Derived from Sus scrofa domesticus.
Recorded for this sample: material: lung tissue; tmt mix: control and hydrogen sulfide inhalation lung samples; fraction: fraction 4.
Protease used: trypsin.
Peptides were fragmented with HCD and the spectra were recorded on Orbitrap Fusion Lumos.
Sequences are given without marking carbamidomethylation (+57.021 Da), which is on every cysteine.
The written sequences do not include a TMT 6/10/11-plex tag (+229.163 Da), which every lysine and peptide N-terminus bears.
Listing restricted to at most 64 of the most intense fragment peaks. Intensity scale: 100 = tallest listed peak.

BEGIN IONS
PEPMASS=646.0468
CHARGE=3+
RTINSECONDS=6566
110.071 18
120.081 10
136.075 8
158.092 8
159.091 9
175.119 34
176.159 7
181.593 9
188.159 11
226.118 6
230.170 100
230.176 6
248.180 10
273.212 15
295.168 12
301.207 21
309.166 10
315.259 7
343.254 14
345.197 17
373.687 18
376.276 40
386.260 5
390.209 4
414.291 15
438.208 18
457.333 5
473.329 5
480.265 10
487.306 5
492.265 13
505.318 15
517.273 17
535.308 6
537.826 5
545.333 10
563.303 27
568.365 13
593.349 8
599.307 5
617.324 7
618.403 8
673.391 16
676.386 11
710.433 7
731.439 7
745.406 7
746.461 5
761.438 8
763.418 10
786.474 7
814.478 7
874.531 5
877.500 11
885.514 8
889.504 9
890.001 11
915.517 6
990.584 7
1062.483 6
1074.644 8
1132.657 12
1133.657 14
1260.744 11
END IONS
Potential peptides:
1) DFAISVTVKPSSAR, probability 99%
Modifications: only the fixed ones
Formula: C81[13C]8H148N20[15N]2O25
Error: -0.5 ppm
Intensity explained: 38%
Measured neutral mass: 1935.119 Da
Peak labels: 120.081 (Imm-F), 158.092 (y1-NH3), 175.119 (y1), 230.170 (whole tag), 345.197 (b1), 487.306 (y7^2), 492.265 (b2), 517.273 (y5), 535.308 (a3), 537.826 (y8^2), 563.303 (b3), 676.386 (b4), 710.433 (b9^2), 745.406 (b5-H2O), 763.418 (b5), 874.531 (y6), 1074.644 (y8), 1260.744 (y10)
Probable second peptide in the scan: ALMQLEK, 2+, precursor 645.90. Ions: 376.276 (y1), 414.291 (b2), 505.318 (y2), 545.333 (b3), 618.403 (y3), 673.391 (b4), 746.461 (y4), 786.474 (b5), 877.500 (y5), 915.517 (b6), 990.584 (y6)